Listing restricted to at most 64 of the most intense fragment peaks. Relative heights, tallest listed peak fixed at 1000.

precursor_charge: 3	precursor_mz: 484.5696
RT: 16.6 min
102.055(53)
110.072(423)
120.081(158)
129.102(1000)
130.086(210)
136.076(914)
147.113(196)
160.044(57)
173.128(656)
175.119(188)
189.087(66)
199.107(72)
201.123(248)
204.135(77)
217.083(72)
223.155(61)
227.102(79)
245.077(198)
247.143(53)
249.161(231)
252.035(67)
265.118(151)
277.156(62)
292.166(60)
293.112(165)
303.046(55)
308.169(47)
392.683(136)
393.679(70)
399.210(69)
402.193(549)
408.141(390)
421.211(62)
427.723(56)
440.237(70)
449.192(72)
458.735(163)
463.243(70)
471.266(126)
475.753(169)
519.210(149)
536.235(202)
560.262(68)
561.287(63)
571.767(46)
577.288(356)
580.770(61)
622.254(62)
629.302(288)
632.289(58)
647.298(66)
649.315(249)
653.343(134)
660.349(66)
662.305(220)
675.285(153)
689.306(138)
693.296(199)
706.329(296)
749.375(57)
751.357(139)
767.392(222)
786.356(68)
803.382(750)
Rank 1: KYEDLPENC[+57.0215]RK
Posterior probability: 99%
PTMs: carbamidomethylation on C9
Formula: C61H98N18O21S
Calculated monoisotopic mass: 1450.6875 Da
Mass error: -0.3 ppm
Intensity explained: 61%
Bonds covered: 9 of 10
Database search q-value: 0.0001
Residues the ladder does not order: C9-R10
Fragment matches: immonium E at 102.055 | y1-H2O at 129.102 | y1-NH3 at 130.086 | immonium Y at 136.076 | y1 at 147.113 | int. PE-CO at 199.107 | int. ED-CO at 217.083 | int. PE at 227.102 | int. ED at 245.077 | int. YE-CO at 265.118 | b2 at 292.166 | int. YE at 293.112 | y6-NH3²⁺ at 393.679 | y6²⁺ at 402.193 | int. YED at 408.141 | b3 at 421.211 | y7²⁺ at 458.735 | y3 at 463.243 | b4-NH3 at 519.210 | b4 at 536.235 | y4-NH3 at 560.262 | y9-H2O²⁺ at 571.767 | y4 at 577.288 | y9²⁺ at 580.770 | b5-NH3 at 632.289 | b5 at 649.315 | y10²⁺ at 662.305 | y5-NH3 at 689.306 | y5 at 706.329 | y6-NH3 at 786.356 | y6 at 803.382

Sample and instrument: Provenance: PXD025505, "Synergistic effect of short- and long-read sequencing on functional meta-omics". The sample: organism: human gut metagenome; material: feces; clinical group: healthy; extract: protein fraction from sequential DNA/RNA/protein extraction, in-gel tryptic digest. Peptides were produced with trypsin as the protease. MS/MS acquired on Q Exactive HF.